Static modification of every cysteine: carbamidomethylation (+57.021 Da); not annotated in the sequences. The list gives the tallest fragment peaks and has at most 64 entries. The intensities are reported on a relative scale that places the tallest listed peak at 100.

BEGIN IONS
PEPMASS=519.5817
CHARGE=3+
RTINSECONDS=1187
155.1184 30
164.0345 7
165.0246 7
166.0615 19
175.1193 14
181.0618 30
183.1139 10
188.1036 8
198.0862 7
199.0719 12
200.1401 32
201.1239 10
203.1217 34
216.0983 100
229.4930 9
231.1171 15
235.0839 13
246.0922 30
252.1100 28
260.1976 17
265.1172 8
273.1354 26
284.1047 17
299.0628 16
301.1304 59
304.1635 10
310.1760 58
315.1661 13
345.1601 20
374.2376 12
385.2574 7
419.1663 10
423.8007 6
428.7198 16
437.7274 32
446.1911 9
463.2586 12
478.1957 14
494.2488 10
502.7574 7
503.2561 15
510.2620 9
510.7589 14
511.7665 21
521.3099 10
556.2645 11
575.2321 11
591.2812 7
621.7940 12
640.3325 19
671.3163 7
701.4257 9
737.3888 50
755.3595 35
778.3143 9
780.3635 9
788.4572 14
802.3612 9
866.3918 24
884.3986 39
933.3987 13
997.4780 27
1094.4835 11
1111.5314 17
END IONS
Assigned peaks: b2+ 216.0983 | y2+ 310.1760 | y7+ 884.3986 | y6+ 755.3595 | y8+ 997.4780 | y7-H2O+ 866.3918 | internal-VMN 345.1601 | y5+ 640.3325 | y9+ 1111.5314 | b3+ 315.1661 | y10++ 621.7940 | b2-NH3+ 199.0719 | y9++ 556.2645 | y9-NH3+ 1094.4835 | b7+ 802.3612 | internal-DSKD 446.1911 | a2+ 188.1036 | b2-H2O+ 198.0862 | y11++ 671.3163
Likeliest peptide: SQVMNIEDSKDYK - 99%
Elemental formula: C65H105N17O25S | Mass error: +2.9 ppm | Cleavages seen: 8 of 12 | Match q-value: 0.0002 | Neutral mass: 1555.723 Da | Order not fixed by the main ion series: S1-Q2, S9-D11, Y12-K13

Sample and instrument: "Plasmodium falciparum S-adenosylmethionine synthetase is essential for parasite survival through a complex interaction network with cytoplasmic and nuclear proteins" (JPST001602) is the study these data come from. Conditions of this sample: organism: Plasmodium falciparum; strain: NF54; extract: streptavidin pull-down of biotinylated proteins; method: nanoLC-MS/MS Orbitrap Exploris 480 DDA positive mode. Digestion was done with trypsin. The technique used to fragment the peptides was HCD.